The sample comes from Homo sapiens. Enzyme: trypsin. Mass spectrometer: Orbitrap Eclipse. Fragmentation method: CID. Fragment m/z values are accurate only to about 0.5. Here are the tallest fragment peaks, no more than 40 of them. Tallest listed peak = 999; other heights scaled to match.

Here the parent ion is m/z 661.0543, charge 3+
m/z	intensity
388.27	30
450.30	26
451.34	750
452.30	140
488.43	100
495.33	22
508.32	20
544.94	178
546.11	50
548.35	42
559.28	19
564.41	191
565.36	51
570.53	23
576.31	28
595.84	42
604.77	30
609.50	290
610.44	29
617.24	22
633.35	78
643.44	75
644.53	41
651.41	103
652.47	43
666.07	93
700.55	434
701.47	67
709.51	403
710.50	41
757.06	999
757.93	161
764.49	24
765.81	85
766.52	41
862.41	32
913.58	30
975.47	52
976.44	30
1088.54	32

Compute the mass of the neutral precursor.
By the relation M = (m/z − 1.00728) × 3, M is 1980.141 Da.

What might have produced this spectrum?
(tmtpro)-QEDNAIIEISLK(tmtpro) (99%)

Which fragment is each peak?
b(11)-18^2 757.06
y(1) 451.34
b(10)-18^2 700.55
b(10)^2 709.51
b(8)^2 609.50
y(2) 564.41
b(7)^2 544.94
y(1) isotope 452.30
y(3) 651.41
b(6)^2 488.43
b(9)^2 666.07
b(11)^2 or y(11)-18^2 765.81
y(3)-18 633.35
b(6) 975.47
y(2) isotope 565.36
y(3) isotope 652.47
y(8)^2 595.84
b(5) 862.41
b(7) 1088.54
b(6) isotope 976.44
y(4) 764.49